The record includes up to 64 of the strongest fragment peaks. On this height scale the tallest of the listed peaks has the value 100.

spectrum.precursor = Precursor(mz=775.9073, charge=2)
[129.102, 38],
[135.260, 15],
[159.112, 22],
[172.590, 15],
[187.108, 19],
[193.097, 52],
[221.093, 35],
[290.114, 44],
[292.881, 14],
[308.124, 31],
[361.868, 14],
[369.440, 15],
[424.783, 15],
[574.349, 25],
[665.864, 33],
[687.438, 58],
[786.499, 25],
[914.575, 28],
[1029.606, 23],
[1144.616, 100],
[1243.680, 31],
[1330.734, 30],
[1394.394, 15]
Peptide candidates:
  GYSVDDQVLADKLK [firm, 99%]
Modified residues: none | Monoisotopic mass: 1549.7988 Da | Precursor mass error: +0.8 ppm | Matched intensity: 85% | Bonds covered: 8 of 13 | Protein: Pyruvate:ferredoxin oxidoreductase (nifJ, A0A4P9C5U9) | Species: Eubacterium maltosivorans | Peptide ends: one end was not made by the enzyme
Interpreted peaks:
[129.102, 38] <y1-H2O>,
[135.260, 15] <n/a>,
[159.112, 22] <int(SV-CO)>,
[172.590, 15] <n/a>,
[187.108, 19] <int(SV)>,
[193.097, 52] <a2>,
[221.093, 35] <b2>,
[290.114, 44] <b3-H2O>,
[292.881, 14] <n/a>,
[308.124, 31] <b3>,
[361.868, 14] <n/a>,
[369.440, 15] <n/a>,
[424.783, 15] <n/a>,
[574.349, 25] <y5>,
[665.864, 33] <y12^2>,
[687.438, 58] <y6>,
[786.499, 25] <y7>,
[914.575, 28] <y8>,
[1029.606, 23] <y9>,
[1144.616, 100] <y10>,
[1243.680, 31] <y11>,
[1330.734, 30] <y12>,
[1394.394, 15] <n/a>

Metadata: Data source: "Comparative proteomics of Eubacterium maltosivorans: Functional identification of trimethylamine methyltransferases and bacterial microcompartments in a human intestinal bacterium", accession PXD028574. Sample source (organism): Eubacterium maltosivorans. The sample: material: cells; medium: basal medium with 2.5 g/L peptone and 2.5 g/L yeast extract; time: late exponential phase. Proteins were subjected to digestion with trypsin. Tandem mass spectra were obtained on Orbitrap Exploris 480 by means of HCD fragmentation.